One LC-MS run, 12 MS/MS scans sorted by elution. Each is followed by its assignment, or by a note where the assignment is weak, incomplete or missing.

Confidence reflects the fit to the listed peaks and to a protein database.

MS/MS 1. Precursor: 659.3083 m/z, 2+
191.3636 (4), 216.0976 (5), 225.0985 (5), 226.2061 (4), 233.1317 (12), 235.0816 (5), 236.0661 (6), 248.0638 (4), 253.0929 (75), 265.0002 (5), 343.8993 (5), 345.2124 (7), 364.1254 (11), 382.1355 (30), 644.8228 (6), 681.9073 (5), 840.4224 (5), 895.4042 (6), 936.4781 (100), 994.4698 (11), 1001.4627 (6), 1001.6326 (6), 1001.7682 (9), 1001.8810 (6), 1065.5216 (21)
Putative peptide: DHEPYTESAIR
How sure: low, 60%
Matched peaks:
936.48  y8
253.09  b2
382.14  b3
1065.52  y9
364.13  b3-H2O
235.08  b2-H2O
225.10  a2

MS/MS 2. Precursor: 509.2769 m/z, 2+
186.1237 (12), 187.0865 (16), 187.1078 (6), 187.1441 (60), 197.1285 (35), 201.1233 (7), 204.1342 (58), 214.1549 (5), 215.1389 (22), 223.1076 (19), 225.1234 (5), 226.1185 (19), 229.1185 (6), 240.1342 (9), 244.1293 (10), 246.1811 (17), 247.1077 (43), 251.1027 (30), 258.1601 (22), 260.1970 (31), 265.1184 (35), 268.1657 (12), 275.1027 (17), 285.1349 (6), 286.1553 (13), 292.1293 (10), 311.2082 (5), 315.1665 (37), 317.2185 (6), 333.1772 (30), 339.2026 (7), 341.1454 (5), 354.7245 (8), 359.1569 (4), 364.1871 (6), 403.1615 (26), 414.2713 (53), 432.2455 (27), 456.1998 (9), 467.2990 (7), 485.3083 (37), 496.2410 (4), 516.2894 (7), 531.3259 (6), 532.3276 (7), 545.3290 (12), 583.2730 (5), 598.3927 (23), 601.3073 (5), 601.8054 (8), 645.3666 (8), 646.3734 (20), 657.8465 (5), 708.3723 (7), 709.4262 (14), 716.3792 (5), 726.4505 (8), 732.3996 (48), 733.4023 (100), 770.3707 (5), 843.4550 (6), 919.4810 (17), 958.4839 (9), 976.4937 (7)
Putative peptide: VWSNGSVIR
How sure: fairly high, 90%
Monoisotopic mass: 1016.5403 Da
Protein match: 6-phosphogluconate dehydrogenase, decarboxylating, putative (CT1874, Q8KBB5)
Position in protein: 197-205
Organism: Chlorobaculum tepidum
Matched peaks:
732.40  y7
258.16  a2
286.16  b2
645.37  y6
531.33  y5
Probably mixed in: EYQIAPAVK, charge 2, m/z 509.78; its peaks: y2 246.18, y3 317.22, y4 414.27, y5 485.31, y6 598.39, y7 726.45

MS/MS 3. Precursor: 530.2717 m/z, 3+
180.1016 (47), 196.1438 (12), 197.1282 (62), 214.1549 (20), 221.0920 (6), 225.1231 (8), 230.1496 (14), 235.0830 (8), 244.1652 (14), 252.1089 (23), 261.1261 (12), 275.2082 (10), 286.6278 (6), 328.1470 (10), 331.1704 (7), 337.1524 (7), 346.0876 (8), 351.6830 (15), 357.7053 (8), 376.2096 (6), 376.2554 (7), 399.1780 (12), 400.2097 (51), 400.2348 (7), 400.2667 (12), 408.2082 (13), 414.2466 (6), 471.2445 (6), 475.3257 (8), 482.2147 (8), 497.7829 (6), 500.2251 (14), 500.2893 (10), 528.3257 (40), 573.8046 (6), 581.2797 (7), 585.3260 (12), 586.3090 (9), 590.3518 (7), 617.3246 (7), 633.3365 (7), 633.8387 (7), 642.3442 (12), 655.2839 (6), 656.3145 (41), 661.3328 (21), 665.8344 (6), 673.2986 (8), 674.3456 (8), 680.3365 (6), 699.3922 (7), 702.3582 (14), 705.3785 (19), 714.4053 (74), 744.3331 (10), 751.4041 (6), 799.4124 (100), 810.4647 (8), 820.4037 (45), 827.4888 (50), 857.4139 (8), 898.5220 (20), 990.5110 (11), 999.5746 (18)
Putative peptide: NHFTVGIDDDVTKK
How sure: high, 99%
Monoisotopic mass: 1587.7893 Da
Protein match: Pyruvate flavodoxin/ferrodoxin oxidoreductase (nifJ, Q8KC02)
Position in protein: 394-407
Organism: Chlorobaculum tepidum
Matched peaks:
820.40  y7
656.31  b6
252.11  b2
705.38  y6
500.23  b4
399.18  b3
990.51  y9
275.21  y2
482.21  b4-H2O
235.08  b2-NH3
475.33  y4
346.09  int. DDD
376.26  y3
581.28  b5-H2O
590.35  y5
Probably mixed in: QINSM(ox)TALWQRPK, charge 3, m/z 530.28; its peaks: y2 244.17, y3 400.27, y4 528.33, y5 714.41, y6 827.49, y7 898.52, y8 999.57

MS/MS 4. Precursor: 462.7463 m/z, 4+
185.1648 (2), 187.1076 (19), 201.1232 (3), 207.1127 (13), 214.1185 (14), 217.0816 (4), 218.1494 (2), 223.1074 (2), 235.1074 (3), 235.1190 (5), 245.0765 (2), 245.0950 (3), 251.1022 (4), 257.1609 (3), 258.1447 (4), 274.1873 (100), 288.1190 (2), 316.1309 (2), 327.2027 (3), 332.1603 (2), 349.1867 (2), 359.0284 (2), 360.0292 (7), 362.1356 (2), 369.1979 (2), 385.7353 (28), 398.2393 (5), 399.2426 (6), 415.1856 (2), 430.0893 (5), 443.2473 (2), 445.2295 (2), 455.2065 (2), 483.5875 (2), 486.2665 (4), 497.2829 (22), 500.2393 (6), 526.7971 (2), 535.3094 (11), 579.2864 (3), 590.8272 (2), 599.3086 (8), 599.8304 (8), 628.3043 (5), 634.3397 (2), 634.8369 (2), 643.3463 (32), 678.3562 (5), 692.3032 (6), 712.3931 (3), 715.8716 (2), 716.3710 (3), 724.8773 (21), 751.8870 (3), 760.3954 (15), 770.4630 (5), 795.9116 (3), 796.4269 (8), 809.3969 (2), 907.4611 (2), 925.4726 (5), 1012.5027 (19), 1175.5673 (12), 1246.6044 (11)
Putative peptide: SVAAAYSEALDKRPDVR
How sure: high, 99%
Monoisotopic mass: 1846.9537 Da
Protein match: Outer membrane efflux protein, putative (CT0758, Q8KED1)
Position in protein: 281-297
Organism: Chlorobaculum tepidum
Matched peaks:
274.19  y2
643.35  y11 2+
385.74  y6 2+
497.28  int. DKRP
724.88  y12 2+
187.11  b2
760.40  y13 2+
214.12  int. AAA
207.11  int. AY-CO
535.31  y9 2+
599.83  y10 2+
770.46  y6
217.08  int. SE
258.14  b3
486.27  y4
251.10  int. YS
716.37  y12-NH3 2+
235.11  int. AY
257.16  y2-NH3
795.91  y14 2+
751.89  y13-NH3 2+
288.12  int. SEA
443.25  y7 2+
223.11  int. YS-CO
526.80  y9-NH3 2+
715.87  y12-H2O 2+
590.83  y10-H2O 2+
634.84  y11-NH3 2+
483.59  y12 3+
634.34  y11-H2O 2+

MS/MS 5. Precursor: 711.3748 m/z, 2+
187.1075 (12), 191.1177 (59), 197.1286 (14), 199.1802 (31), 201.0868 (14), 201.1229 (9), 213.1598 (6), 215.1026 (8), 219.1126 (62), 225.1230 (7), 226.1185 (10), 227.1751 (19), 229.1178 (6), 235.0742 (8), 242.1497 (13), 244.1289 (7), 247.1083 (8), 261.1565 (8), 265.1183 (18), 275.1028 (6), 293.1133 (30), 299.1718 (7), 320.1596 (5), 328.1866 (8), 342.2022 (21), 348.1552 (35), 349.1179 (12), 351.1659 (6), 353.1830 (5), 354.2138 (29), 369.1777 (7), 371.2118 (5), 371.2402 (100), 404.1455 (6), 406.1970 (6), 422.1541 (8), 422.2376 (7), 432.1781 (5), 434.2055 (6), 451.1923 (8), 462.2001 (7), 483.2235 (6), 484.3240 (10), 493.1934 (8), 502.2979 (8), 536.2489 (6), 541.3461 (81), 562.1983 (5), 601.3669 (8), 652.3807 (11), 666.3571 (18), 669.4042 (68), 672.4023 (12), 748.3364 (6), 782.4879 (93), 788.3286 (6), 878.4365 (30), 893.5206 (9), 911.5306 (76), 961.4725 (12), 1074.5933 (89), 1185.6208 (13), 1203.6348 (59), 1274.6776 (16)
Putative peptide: FAEYELQGIPVR
How sure: high, 99%
Monoisotopic mass: 1420.7351 Da
Protein match: Proline--tRNA ligase (proS, Q8KCD1)
Position in protein: 333-344
Organism: Chlorobaculum tepidum
Matched peaks:
371.24  y3
782.49  y7
1074.59  y9
541.35  y5
911.53  y8
669.40  y6
219.11  b2
191.12  a2
1203.63  y10
348.16  b3
293.11  int. EY
354.21  y3-NH3
265.12  int. EY-CO
1274.68  y11
201.09  int. AE
197.13  int. PV
1185.62  y10-H2O
242.15  int. LQ
652.38  y6-NH3
484.32  y4
893.52  y8-H2O
422.15  int. EYE
493.19  int. AEYE
299.17  int. LQG
404.15  int. EYE-H2O
275.10  int. EY-H2O
406.20  int. YEL
320.16  a3

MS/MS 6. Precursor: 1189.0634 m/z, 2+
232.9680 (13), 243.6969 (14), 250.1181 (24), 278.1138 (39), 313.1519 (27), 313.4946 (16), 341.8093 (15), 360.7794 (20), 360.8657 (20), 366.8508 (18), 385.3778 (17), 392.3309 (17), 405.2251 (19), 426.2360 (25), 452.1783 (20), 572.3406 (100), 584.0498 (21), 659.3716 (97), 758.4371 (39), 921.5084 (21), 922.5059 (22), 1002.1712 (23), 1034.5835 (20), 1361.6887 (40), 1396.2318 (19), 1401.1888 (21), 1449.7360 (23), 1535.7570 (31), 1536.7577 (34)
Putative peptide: SSNYNYLSSPDDIYVSPSQIK
How sure: fairly high, 90%
Monoisotopic mass: 2376.1121 Da
Protein match: Transcription termination factor Rho (rho, Q8KFQ8)
Position in protein: 81-101
Organism: Chlorobaculum tepidum
Matched peaks:
572.34  y5
659.37  y6
1361.69  y12
758.44  y7
278.11  int. NY
1536.76  y14 isotope
1535.76  y14
313.15  int. PSQ
426.24  int. PSQI
250.12  int. NY-CO
922.51  y8 isotope
921.51  y8
1034.58  y9
452.18  b4

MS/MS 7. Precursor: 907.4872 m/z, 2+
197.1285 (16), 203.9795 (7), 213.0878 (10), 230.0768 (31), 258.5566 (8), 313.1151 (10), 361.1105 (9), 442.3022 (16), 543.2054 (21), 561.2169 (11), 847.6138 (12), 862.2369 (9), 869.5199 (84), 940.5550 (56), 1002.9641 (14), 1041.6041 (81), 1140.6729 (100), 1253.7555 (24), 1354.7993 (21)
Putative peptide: NDTETIVTAPTAIIQAR
How sure: fairly high, 90%
Monoisotopic mass: 1812.9581 Da
Protein match: Protein BatD (CT0078, Q8KG90)
Position in protein: 138-154
Organism: Chlorobaculum tepidum
Matched peaks:
1140.67  y11
869.52  y8
1041.60  y10
940.56  y9
230.08  b2
1253.76  y12
543.21  b5-H2O
1354.80  y13
561.22  b5
313.12  b3-H2O

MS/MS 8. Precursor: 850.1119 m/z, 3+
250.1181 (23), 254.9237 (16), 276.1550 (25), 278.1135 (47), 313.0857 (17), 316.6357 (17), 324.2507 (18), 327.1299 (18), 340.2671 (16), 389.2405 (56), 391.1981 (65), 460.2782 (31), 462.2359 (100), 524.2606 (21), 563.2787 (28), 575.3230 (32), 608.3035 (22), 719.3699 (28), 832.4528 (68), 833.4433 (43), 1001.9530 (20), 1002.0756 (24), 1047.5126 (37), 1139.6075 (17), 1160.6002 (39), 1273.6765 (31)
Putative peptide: IVEHEPNIDLLQDTVIGVSANSGK
How sure: fairly high, 90%
Monoisotopic mass: 2547.3180 Da
Protein match: tRNA uridine 5-carboxymethylaminomethyl modification enzyme MnmG (mnmG, Q8KA85)
Position in protein: 106-129
Organism: Chlorobaculum tepidum
Matched peaks:
832.45  y9
1160.60  b10
1047.51  b9
1273.68  b11
563.28  y6
719.37  y8
608.30  b5
524.26  b9 2+

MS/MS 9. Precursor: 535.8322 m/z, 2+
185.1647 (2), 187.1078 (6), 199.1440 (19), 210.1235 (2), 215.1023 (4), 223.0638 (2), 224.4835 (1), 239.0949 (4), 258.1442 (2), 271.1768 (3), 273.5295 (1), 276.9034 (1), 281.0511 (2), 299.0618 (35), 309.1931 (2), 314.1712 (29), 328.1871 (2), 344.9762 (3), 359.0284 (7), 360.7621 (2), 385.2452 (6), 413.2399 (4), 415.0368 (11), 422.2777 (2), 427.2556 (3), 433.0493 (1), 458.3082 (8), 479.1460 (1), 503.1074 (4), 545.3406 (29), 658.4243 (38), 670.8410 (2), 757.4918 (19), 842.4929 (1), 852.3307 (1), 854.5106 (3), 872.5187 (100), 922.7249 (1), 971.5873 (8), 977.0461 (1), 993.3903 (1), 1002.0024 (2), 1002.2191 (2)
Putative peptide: VVDVLSGILR
How sure: high, 99%
Monoisotopic mass: 1069.6495 Da
Protein match: Exopolyphosphatase, putative (CT1713, Q8KBS0)
Position in protein: 445-454
Organism: Chlorobaculum tepidum
Matched peaks:
872.52  y8
658.42  y6
545.34  y5
314.17  b3
757.49  y7
199.14  b2
458.31  y4
971.59  y9
187.11  int. VD-CO
385.25  a4
215.10  int. VD
413.24  b4
271.18  y2-NH3
427.26  int. VDVL
854.51  y8-H2O
258.14  int. LSG
328.19  int. DVL

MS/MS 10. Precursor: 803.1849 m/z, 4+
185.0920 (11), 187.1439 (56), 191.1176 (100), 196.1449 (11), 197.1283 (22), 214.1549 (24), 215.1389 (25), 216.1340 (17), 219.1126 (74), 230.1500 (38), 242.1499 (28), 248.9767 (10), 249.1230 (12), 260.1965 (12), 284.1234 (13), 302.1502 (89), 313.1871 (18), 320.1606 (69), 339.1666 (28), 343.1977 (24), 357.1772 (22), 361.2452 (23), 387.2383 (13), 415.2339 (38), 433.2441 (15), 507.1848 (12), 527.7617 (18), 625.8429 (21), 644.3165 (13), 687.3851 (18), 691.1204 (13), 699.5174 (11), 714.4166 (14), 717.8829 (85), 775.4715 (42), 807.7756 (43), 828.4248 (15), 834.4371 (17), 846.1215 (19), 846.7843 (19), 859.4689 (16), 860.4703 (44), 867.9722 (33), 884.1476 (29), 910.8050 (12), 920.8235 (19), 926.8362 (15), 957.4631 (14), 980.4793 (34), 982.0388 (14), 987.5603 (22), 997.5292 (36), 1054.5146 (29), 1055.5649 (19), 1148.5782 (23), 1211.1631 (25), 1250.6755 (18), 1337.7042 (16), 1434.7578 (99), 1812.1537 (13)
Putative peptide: AFTIQIDPSKFNLATKPSGPVHEQLETLK
How sure: fairly high, 90%
Monoisotopic mass: 3208.7132 Da
Protein match: Transcriptional regulator, putative (CT0903, Q8KDZ1)
Position in protein: 20-48
Organism: Chlorobaculum tepidum
Matched peaks:
191.12  a2
1434.76  y13
302.15  b3-H2O
717.88  y13 2+
219.11  b2
320.16  b3
187.14  int. TI-CO
860.47  y7
807.78  y22 3+
230.15  int. TK
415.23  b4-H2O
997.53  y8
867.97  y16 2+
339.17  int. PSGP
242.15  int. IQ
215.14  int. TI
1211.16  y22 2+
214.15  int. IQ-CO
343.20  int. TIQ
361.25  y3
357.18  int. QID
197.13  int. PV
625.84  y11 2+
846.12  y23 3+
313.19  int. PSK
1250.68  y11
687.39  int. PSKFNL
216.13  int. SK
1337.70  y12
433.24  b4
260.20  y2
249.12  int. FT
185.09  int. PS

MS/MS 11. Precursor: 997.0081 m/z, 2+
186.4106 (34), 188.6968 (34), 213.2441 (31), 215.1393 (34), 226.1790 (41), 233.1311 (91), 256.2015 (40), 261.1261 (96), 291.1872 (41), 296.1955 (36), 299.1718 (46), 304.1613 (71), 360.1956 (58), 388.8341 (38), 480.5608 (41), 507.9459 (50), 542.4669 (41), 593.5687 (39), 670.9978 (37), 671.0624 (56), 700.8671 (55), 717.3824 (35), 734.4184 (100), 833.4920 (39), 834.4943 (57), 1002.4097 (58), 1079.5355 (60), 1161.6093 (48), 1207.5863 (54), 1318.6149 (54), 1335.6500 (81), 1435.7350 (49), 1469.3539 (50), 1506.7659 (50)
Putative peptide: M(ox)LVQAVQQAYGELLEER
How sure: fairly high, 90%
Monoisotopic mass: 1991.9986 Da
Protein match: DNA mismatch repair protein MutL (mutL, Q8KAX3)
Position in protein: 262-278
Organism: Chlorobaculum tepidum
Matched peaks:
261.13  b2
233.13  a2
1335.65  y11
304.16  y2
1079.54  y9
360.20  b3
1318.61  y11-NH3
1207.59  y10
299.17  int. VQA
296.20  b3-CH4SO

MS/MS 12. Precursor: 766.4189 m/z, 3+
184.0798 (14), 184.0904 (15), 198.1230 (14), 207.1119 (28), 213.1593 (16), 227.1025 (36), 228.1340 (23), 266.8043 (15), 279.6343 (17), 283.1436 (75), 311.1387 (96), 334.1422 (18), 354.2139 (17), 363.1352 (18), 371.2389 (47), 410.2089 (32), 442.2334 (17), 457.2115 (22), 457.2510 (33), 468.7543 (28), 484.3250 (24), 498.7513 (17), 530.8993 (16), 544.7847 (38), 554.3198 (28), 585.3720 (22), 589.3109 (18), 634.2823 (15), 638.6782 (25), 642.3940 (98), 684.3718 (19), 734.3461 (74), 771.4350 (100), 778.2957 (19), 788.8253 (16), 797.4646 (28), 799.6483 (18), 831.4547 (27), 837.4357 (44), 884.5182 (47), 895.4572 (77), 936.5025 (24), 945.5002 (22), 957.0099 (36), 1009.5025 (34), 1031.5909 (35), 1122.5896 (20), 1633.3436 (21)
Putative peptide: LPETLPEGVSTAAFLEGTLPVR
How sure: fairly high, 90%
Monoisotopic mass: 2296.2315 Da
Protein match: magnesium chelatase (bchH-1, Q8KB39)
Position in protein: 791-812
Organism: Chlorobaculum tepidum
Matched peaks:
771.44  y7
642.39  y6
371.24  y3
884.52  y8
837.44  b8
1031.59  y9
554.32  b5
484.33  y4
936.50  b9
585.37  y5
354.21  y3-NH3

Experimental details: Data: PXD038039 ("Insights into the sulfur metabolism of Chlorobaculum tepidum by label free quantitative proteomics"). The sample was prepared from Chlorobaculum tepidum TLS. Sample conditions: material: whole cell lysate; time: 40 hours post incubation. The protease here was trypsin. Fragmentation by HCD.